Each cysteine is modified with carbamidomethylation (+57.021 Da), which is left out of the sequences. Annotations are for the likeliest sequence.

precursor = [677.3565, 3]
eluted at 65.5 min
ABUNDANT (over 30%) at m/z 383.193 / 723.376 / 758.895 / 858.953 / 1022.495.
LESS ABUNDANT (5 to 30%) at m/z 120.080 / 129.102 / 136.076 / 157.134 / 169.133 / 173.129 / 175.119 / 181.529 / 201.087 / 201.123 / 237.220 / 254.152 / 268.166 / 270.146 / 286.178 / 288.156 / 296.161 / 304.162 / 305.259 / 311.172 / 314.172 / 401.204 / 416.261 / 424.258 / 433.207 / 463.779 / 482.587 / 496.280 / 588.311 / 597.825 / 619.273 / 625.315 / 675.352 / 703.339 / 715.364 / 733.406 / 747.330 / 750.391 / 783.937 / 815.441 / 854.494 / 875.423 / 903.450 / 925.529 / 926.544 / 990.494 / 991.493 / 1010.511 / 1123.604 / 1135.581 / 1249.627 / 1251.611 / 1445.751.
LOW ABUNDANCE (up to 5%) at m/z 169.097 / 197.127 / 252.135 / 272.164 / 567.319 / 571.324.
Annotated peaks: 175.119 -> y1, 304.162 -> y2, 433.207 -> y3, 619.273 -> y5, 747.330 -> y7, 875.423 -> y8, 1022.495 -> y9, 1135.581 -> y10, 1249.627 -> y11, 625.315 -> y11 2+, 1445.751 -> y13, 723.376 -> y13 2+, 758.895 -> y14 2+, 815.441 -> y15 2+, 858.953 -> y16 2+, 201.087 -> b2, 314.172 -> b3, 401.204 -> b4, 750.391 -> y14-NH3 2+, 296.161 -> b3-H2O, 383.193 -> b4-H2O, 496.280 -> b5-H2O, 567.319 -> b6-H2O, 733.406 -> b15-NH3 2+, 286.178 -> a3, 169.097 -> int. AP, 173.129 -> int. SL-CO, 201.123 -> int. SL, 254.152 -> int. SLA-H2O, 268.166 -> int. APV, 270.146 -> int. SLS-H2O, 272.164 -> int. SLA, 288.156 -> int. SLS, 311.172 -> int. PVN, 424.258 -> int. PVNI, 571.324 -> int. PVNIF, 120.080 -> imm(F)
Best candidate: [+42.0106]-ASLSLAPVNIFKAGADEER
Match confidence: 99%
Formula: C89H144N24O30 | Share of listed intensity explained: 74% | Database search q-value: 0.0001 | Protein match: T-complex protein 1 subunit beta (CCT2, P78371) | Position in protein: 2-20 | Protein's organism: Homo sapiens | Measured neutral mass: 2029.048 Da
Probable second peptide in the scan: AIEKLAVEALSSLDGDLAGR, charge 3, m/z 676.71; its peaks: 416.261 -> y4, 588.311 -> y6, 703.339 -> y7, 990.494 -> y10

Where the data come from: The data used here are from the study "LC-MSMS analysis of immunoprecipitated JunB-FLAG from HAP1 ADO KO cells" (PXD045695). Species of origin: Homo sapiens. Protein cleavage by trypsin. Spectra were recorded on Orbitrap Eclipse using HCD fragmentation.